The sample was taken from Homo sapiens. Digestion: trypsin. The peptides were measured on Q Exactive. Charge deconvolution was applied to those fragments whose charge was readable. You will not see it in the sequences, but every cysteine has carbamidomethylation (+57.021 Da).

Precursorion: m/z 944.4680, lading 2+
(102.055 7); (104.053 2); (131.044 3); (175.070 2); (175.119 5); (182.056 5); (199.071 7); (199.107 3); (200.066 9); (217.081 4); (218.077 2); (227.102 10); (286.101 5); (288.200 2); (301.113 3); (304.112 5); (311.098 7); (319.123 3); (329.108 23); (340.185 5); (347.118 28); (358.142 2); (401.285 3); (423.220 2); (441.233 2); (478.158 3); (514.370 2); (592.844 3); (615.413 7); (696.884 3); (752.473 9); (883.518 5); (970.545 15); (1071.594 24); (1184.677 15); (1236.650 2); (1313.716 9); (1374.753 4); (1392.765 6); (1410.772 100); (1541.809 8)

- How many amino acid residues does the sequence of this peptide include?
  Peptide length = 16 residues.

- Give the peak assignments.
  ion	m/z
imm(E)	102.055
imm(M)	104.053
b1	131.044
y1	175.119
int(SE-H2O)	199.071
int(PE-CO)	199.107
b2-H2O	200.066
int(SE)	217.081
b2	218.077
int(PE)	227.102
y2	288.200
a3	319.123
b3-H2O	329.108
int(PEL)	340.185
b3	347.118
int(EMP)	358.142
y3	401.285
int(PELT)	441.233
b4	478.158
y4	514.370
y10²⁺	592.844
y5	615.413
y12-H2O²⁺	696.884
y6	752.473
y7	883.518
y8	970.545
y9	1071.594
y10	1184.677
y11	1313.716
y12-H2O	1392.765
y12	1410.772
y13	1541.809

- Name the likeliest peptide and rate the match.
  1. [Carbamyl]-SSEMPELTSMHTLLLR | 0.85